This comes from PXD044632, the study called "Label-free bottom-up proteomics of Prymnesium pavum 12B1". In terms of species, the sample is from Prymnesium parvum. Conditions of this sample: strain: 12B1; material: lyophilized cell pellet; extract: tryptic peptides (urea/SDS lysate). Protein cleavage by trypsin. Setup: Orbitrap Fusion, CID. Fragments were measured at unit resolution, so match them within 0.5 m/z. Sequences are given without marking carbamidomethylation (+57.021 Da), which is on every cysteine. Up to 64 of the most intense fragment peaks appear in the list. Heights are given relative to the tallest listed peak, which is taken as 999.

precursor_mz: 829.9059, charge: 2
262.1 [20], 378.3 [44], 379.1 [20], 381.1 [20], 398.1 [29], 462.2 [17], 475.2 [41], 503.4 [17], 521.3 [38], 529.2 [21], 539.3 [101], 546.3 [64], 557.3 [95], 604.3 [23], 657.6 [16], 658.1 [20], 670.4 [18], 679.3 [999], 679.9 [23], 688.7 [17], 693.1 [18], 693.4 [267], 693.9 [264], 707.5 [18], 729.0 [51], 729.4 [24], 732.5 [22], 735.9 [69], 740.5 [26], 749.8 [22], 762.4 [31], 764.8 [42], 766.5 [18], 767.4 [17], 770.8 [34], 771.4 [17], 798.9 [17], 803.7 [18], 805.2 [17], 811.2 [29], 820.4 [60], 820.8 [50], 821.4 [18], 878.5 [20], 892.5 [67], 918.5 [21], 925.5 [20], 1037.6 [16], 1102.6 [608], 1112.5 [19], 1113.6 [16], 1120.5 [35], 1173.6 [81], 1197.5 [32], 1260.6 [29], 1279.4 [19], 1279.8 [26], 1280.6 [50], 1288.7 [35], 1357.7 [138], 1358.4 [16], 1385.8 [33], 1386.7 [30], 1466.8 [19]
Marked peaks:
m/z 262.1: y2
m/z 462.2: y4
m/z 539.3: b6-H2O
m/z 557.3: b6
m/z 604.3: y6
m/z 679.3: y13(2+)
m/z 732.5: y7
m/z 735.9: y14(2+)
m/z 820.8: parent-H2O(2+)
m/z 918.5: y8
m/z 1102.6: y10
m/z 1173.6: y11
m/z 1197.5: b12
m/z 1260.6: y12
m/z 1357.7: y13
Peptide call: STIPSAPSWQAAAESR
Confidence: 0.99
Lower-ranked matches: none
Modified residues: none
Formula: C71H111N21O25
Calculated monoisotopic mass: 1657.8060 Da
Bond coverage: 10 of 15
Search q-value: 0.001
Source protein: Rab GDP dissociation inhibitor (AB1Y20_003888, A0AB34J913)
Order not shown by the fragments: S1-T2, P7-S8, A13-E14, S15-R16